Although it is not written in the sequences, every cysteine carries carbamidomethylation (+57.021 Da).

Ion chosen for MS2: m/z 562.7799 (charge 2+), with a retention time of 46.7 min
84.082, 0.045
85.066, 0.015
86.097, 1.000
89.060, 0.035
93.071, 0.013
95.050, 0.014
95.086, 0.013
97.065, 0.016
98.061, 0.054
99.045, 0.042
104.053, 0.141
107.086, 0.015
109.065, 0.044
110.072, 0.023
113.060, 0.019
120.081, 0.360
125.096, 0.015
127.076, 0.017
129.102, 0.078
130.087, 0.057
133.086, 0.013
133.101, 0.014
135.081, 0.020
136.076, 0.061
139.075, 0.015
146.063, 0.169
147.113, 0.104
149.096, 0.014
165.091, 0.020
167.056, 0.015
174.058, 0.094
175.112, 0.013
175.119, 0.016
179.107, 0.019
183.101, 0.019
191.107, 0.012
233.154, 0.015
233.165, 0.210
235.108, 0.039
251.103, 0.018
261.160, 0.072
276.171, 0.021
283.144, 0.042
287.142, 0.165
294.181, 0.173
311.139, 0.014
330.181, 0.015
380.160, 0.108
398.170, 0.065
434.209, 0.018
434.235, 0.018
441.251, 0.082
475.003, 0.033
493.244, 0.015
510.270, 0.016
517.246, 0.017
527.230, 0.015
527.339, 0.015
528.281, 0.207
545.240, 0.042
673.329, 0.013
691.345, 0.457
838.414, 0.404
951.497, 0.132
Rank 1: (+42.01)-MLFYSFFK (0.99)
PTMs: acetylation on the N-terminus
Molecular formula: C58H77N9O12S
Precursor error: +3.6 ppm
Matched intensity: 87%
Protein match: U6 snRNA-associated Sm-like protein LSm2 (LSM2, Q9Y333)
Organism: Homo sapiens
Order not shown by the fragments: none
Assignments: y1 (147.113); y2 (294.181); y3 (441.251); y4 (528.281); y5 (691.345); y6 (838.414); y7 (951.497); b1 (174.058); b2 (287.142); b3 (434.209); y1-H2O (129.102); y1-NH3 (130.087); y2-H2O (276.171); y4-H2O (510.270); y5-H2O (673.329); a1 (146.063); int LF-CO (233.165); int SF (235.108); int YS (251.103); int LF (261.160); int FY-CO (283.144); int FY (311.139); int FYS-H2O (380.160); int FYS (398.170); int FYSF (545.240); imm K-NH3 (84.082); imm L/I (86.097); imm M (104.053); imm F (120.081); imm Y (136.076)

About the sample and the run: Sample organism: Homo sapiens. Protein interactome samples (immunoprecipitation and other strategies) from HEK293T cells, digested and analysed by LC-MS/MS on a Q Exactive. Sample details: strain: HEK293T; material: cells; treatment: control immunoprecipitation. Proteins were digested with trypsin. Fragmentation method: HCD.